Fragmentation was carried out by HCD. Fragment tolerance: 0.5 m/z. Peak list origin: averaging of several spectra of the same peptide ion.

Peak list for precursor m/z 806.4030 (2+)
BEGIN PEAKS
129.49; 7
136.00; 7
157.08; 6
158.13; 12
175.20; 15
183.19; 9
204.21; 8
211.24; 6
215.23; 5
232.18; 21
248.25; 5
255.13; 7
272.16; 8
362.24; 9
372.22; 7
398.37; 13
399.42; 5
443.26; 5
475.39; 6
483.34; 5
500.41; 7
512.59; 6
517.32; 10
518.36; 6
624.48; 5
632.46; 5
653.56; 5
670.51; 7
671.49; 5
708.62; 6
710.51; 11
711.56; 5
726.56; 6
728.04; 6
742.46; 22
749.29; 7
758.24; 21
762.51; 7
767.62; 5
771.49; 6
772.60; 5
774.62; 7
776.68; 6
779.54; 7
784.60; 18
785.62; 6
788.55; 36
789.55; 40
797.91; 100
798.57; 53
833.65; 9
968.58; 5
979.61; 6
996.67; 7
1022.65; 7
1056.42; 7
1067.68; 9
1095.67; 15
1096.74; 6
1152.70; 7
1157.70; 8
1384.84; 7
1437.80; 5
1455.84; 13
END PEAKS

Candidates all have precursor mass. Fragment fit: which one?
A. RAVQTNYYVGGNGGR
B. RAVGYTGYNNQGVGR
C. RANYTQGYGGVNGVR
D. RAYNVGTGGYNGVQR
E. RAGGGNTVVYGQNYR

Result: A, RAVQTNYYVGGNGGR. Matched b and y fragment ions: 15 for A, 8 for B, 5 for C, 6 for D and 6 for E.

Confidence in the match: 99%
What each peak is: imm(Y) = 136.00; y1-17 = 158.13; y1 = 175.20; b2-17 = 211.24; y2-17 = 215.23; y2 = 232.18; y3-17 = 272.16; y5-17 = 443.26; y6-17 = 500.41; y6 = 517.32; b6-17 = 653.56; b6 = 670.51; b14-18^2 = 710.51; y8-17 = 762.51; y8 = 779.54; b7 = 833.65; a8 = 968.58; b8-17 = 979.61; b8 = 996.67; y10 = 1056.42; a9 = 1067.68; b9 = 1095.67; b9 isotope = 1096.74; b10 = 1152.70; y11 = 1157.70; y13 = 1384.84; y14 = 1455.84